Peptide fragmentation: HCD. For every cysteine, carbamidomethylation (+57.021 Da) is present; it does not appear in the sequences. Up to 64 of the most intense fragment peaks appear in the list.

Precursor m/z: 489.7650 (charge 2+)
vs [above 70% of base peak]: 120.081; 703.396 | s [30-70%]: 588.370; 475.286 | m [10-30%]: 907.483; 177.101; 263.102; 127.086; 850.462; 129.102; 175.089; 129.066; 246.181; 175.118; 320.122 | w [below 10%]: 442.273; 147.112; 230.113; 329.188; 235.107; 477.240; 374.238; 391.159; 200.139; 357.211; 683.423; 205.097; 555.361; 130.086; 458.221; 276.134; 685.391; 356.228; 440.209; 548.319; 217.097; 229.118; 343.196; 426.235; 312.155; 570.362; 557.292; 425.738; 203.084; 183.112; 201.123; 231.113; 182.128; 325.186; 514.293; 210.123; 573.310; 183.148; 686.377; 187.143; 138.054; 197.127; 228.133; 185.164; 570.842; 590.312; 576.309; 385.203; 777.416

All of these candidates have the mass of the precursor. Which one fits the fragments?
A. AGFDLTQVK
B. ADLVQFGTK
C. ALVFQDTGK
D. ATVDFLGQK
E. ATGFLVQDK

AGFDLTQVK, listed as A. Matches among the b and y ions: 12 for A, 2 for B, 2 for C, 2 for D and 3 for E.

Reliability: confident, 99%
Fragment annotation: 120.081 [imm. F], 703.396 [y6], 588.370 [y5], 475.286 [y4], 907.483 [y8], 177.101 [internal-GF-CO], 263.102 [internal-FD], 850.462 [y7], 129.102 [y1-H2O], 129.066 [b2], 246.181 [y2], 320.122 [internal-GFD], 147.112 [y1], 230.113 [internal-TQ], 235.107 [internal-FD-CO], 374.238 [y3], 391.159 [b4], 200.139 [internal-QV-CO], 357.211 [y3-NH3], 205.097 [internal-GF], 130.086 [y1-NH3], 458.221 [internal-DLTQ], 276.134 [b3], 685.391 [y6-H2O], 356.228 [y3-H2O], 229.118 [internal-DL], 343.196 [y6-H2O 2+], 570.362 [y5-H2O], 425.738 [y7 2+], 201.123 [internal-DL-CO], 228.133 [internal-QV]